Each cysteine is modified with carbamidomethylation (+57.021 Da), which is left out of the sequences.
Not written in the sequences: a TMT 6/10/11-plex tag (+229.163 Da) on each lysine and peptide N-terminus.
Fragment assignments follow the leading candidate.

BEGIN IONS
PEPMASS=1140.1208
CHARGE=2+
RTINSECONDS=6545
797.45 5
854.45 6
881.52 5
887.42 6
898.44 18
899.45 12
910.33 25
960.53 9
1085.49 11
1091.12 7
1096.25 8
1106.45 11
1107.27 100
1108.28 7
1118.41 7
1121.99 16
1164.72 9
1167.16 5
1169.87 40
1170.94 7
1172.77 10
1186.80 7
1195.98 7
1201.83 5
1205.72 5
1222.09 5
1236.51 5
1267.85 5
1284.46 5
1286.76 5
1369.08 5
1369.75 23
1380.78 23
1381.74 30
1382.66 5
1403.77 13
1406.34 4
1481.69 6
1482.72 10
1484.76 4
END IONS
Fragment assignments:
| m/z | ion |
|---|---|
| 1369.75 | y11 |
| 1484.76 | y12 +D |
| 910.33 | b6 |
| 1205.72 | b9 +SHA |
| 1286.76 | b10-H2O |
First choice: TYGLMDSHAVLQISSAK
How sure: 45%
Other contenders: DGPNALTPPPTTPEWVK picked at isotope +1 (10%)
The evidence is split between these peptides.
Neutral mass: 2278.227 Da

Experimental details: The sample was obtained from Homo sapiens. The sample was digested using trypsin. Acquisition details: instrument Orbitrap Fusion, fragmentation CID. Fragment m/z values are accurate only to about 0.5.